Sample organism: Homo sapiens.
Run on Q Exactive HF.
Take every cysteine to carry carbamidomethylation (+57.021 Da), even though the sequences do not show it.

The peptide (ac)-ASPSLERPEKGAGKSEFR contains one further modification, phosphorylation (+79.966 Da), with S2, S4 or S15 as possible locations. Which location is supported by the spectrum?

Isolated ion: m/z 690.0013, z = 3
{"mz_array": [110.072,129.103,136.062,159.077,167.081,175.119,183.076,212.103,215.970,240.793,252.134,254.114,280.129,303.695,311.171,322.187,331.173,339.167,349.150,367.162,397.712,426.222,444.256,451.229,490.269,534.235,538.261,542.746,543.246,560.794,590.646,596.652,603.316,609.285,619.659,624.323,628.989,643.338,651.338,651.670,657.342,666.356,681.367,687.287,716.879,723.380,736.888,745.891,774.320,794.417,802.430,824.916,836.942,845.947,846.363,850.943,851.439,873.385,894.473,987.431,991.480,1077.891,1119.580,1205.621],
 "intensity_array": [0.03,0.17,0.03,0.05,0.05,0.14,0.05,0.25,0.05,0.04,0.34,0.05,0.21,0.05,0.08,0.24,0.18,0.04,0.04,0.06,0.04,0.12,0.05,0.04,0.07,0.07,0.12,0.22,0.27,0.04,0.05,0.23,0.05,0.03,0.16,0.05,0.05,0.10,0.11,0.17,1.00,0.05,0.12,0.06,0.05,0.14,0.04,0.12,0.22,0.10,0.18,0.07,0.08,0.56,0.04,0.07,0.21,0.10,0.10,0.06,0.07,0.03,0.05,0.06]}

So it is S2: (ac)-AS(ph)PSLERPEKGAGKSEFR. Modification at S2 explains y15²⁺ at 845.947 and y16²⁺ at 894.473; modification at S4 does not. The ions y14²⁺ at 802.430, y15²⁺ at 845.947 and y8 at 851.439 fit S2 and not S15.

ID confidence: near certain, 98%
Matched peaks: 657.342 is prec-H3PO4³⁺, 845.947 is y15²⁺, 322.187 is y2, 596.652 is y16³⁺, 851.439 is y8, 280.129 is b3-H3PO4, 802.430 is y14²⁺, 175.119 is y1, 723.380 is y6, 681.367 is y12²⁺, 745.891 is y13²⁺, 538.261 is y4, 426.222 is y8²⁺, 894.473 is y16²⁺, 794.417 is y7, 836.942 is y15-H2O²⁺, 991.480 is b9-H3PO4, 490.269 is y9²⁺, 824.916 is b16-H3PO4²⁺, 367.162 is b4-H3PO4, 1205.621 is y11, 624.323 is b12-H3PO4²⁺, 1119.580 is b10-H3PO4, 183.076 is b2-H3PO4, 666.356 is y5, 603.316 is y11²⁺, 716.879 is b14-H3PO4²⁺, 736.888 is y13-H2O²⁺, 451.229 is y3, 397.712 is y7²⁺, 609.285 is b10²⁺